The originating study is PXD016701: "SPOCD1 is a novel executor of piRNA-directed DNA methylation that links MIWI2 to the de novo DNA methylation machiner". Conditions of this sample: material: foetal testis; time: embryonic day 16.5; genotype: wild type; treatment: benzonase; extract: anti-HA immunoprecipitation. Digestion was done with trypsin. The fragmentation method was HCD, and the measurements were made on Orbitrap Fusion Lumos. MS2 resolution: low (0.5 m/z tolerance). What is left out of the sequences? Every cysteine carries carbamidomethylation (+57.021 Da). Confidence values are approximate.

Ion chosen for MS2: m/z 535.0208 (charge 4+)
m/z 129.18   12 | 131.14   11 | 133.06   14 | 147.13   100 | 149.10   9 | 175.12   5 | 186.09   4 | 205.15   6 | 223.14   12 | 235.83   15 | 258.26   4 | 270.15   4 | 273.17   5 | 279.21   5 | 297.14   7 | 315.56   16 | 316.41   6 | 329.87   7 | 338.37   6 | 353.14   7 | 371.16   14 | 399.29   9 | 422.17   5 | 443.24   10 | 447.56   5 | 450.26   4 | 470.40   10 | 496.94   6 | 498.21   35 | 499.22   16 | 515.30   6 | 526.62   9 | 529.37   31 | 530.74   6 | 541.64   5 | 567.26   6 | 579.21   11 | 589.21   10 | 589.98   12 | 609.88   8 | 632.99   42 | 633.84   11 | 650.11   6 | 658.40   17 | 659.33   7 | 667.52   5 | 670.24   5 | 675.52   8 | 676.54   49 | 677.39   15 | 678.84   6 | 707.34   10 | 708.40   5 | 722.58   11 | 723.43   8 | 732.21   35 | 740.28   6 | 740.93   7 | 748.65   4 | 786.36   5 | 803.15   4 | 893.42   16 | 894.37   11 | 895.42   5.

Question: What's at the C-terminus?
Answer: Residue: arginine (R).

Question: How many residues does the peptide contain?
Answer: A total of 17 residues.

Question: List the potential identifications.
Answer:
1. LREVCQSSGQVWKEQFR (99%)

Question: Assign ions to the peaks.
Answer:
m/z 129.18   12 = unknown | 131.14   11 = unknown | 133.06   14 = unknown | 147.13   100 = unknown | 149.10   9 = unknown | 175.12   5 = y1+ | 186.09   4 = unknown | 205.15   6 = unknown | 223.14   12 = unknown | 235.83   15 = unknown | 258.26   4 = unknown | 270.15   4 = b2+ | 273.17   5 = unknown | 279.21   5 = unknown | 297.14   7 = unknown | 315.56   16 = unknown | 316.41   6 = unknown | 329.87   7 = unknown | 338.37   6 = unknown | 353.14   7 = unknown | 371.16   14 = a3+ | 399.29   9 = b3+ | 422.17   5 = unknown | 443.24   10 = unknown | 447.56   5 = unknown | 450.26   4 = y3+ | 470.40   10 = unknown | 496.94   6 = unknown | 498.21   35 = b4+ | 499.22   16 = b4+ iso1 | 515.30   6 = unknown | 526.62   9 = unknown | 529.37   31 = unknown | 530.74   6 = unknown | 541.64   5 = unknown | 567.26   6 = unknown | 579.21   11 = y4+ | 589.21   10 = y9++ | 589.98   12 = unknown | 609.88   8 = unknown | 632.99   42 = y10++ | 633.84   11 = unknown | 650.11   6 = unknown | 658.40   17 = b5+ | 659.33   7 = b5+ iso1 | 667.52   5 = unknown | 670.24   5 = unknown | 675.52   8 = unknown | 676.54   49 = y11++ | 677.39   15 = unknown | 678.84   6 = unknown | 707.34   10 = y5+ | 708.40   5 = y5+ iso1 | 722.58   11 = unknown | 723.43   8 = unknown | 732.21   35 = unknown | 740.28   6 = y12++ | 740.93   7 = unknown | 748.65   4 = unknown | 786.36   5 = b6+ | 803.15   4 = unknown | 893.42   16 = y6+ | 894.37   11 = y6+ iso1 | 895.42   5 = unknown.

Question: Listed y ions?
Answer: y1, y3, y4, y5, y6, y9, y10, y11 and y12.

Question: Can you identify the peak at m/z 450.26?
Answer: The ion observed at m/z 450.26 is y3+. It represents the last 3 residues (QFR), charge 1+.